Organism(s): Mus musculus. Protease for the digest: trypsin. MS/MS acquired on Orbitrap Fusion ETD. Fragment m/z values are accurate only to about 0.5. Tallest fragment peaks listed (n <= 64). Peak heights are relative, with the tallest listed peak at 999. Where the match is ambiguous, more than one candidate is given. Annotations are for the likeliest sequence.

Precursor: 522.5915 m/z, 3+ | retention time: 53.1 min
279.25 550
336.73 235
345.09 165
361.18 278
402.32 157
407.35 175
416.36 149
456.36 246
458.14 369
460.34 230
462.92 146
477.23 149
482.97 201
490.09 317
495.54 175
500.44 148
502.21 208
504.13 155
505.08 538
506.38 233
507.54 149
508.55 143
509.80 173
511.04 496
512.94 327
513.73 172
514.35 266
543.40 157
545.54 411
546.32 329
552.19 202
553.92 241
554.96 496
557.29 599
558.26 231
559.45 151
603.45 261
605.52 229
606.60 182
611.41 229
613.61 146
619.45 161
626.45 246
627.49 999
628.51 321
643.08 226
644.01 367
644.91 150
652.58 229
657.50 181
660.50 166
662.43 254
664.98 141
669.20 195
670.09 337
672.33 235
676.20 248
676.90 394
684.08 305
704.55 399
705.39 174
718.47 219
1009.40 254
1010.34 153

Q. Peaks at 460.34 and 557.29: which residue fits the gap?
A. gap=96.95; residue=proline (P); residue mass=97.05

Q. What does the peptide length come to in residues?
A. Residue count: 14.

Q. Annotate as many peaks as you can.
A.
y3 361.18
y4 460.34
y5 557.29
y5^2+ 279.25
y6 672.33
y6^2+ 336.73
y8^2+ 482.97
y9^2+ 511.04
y10^2+ 554.96
y11^2+ 611.41
y12^2+ 704.55
b3 345.09
b4 458.14
b9 1009.40
b9^2+ 505.08
b10^2+ 553.92
b11^2+ 603.45
b12-H2O^2+ 644.01
y5 isotope 558.26
b9 isotope 1010.34

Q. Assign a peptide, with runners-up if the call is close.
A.
1) SAWLSGYEDPVVSR (confidence 99%)

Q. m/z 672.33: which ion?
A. Ion y6 is the peak at m/z 672.33: the last 6 residues (DPVVSR), charge 1+.